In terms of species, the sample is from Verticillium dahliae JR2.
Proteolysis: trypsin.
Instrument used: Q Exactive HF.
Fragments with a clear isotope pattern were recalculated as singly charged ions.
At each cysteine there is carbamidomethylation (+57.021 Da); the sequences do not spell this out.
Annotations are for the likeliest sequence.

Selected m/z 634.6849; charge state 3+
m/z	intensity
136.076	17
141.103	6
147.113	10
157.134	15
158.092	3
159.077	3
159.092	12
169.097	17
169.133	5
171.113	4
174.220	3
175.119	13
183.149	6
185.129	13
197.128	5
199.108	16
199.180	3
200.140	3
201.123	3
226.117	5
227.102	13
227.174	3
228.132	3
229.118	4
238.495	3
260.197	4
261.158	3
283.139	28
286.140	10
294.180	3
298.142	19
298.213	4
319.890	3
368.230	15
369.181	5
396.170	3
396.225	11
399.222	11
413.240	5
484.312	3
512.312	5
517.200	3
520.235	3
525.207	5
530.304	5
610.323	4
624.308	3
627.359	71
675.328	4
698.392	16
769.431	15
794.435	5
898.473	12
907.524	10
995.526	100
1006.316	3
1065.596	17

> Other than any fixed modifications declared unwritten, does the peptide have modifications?
No, there is none to report.

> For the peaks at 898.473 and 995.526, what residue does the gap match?
Difference 97.053, in line with proline (P) (residue mass 97.053).

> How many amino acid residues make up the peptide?
20 residues long.

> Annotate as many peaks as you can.
175.119 is y1 +R | 530.304 is y6 | 627.359 is y7 +P | 698.392 is y8 +A | 769.431 is y9 +A | 898.473 is y10 +E | 995.526 is y11 +P | 185.129 is b2 +AL | 298.213 is b3 +I | 413.240 is b4 +D | 512.312 is b5 +V | 794.435 is b8 +PAN | 907.524 is b9 +I | 158.092 is y1-NH3 | 157.134 is a2 | 484.312 is a5 | 141.103 is internal-PA-CO | 169.097 is internal-PA | 169.133 is internal-VP-CO | 197.128 is internal-VP | 199.108 is internal-PE-CO | 199.180 is internal-LI-CO | 200.140 is internal-NI-CO | 201.123 is internal-ID-CO | 227.102 is internal-PE | 227.174 is internal-LI | 228.132 is internal-NI | 229.118 is internal-ID | 283.139 is internal-PAN | 396.225 is internal-PANI

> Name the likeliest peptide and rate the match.
1. ALIDVPANIPEAAPAAGGVR | 99%

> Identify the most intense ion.
The ion observed at m/z 995.526 is y11. It represents the last 11 residues (PEAAPAAGGVR), charge 1+.